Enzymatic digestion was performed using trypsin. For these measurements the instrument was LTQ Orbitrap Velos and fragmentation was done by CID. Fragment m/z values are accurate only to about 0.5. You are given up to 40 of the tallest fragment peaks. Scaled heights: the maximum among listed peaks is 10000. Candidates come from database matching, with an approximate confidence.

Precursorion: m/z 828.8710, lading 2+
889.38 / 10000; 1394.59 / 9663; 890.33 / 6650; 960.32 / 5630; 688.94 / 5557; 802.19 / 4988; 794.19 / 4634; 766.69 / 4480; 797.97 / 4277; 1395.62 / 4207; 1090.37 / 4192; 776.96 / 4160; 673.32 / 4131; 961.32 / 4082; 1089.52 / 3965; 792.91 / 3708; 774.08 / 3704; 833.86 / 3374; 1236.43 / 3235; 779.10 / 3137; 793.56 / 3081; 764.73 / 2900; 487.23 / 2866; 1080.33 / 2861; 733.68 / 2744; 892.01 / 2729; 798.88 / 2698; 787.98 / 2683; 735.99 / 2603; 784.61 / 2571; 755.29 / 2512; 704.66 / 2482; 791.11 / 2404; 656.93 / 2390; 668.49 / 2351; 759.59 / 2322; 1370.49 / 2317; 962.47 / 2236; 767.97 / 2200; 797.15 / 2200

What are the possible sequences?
{"YVGTM(ox)EASEDAAFNK(+8)": "99%"}

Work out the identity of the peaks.
* 889.38 = y8
* 1394.59 = y13
* 890.33 = y8 13C
* 960.32 = y9
* 802.19 = y7
* 1395.62 = y13 13C
* 673.32 = y6
* 961.32 = y9 13C
* 1089.52 = y10
* 1236.43 = y11
* 487.23 = y4
* 1370.49 = b13-18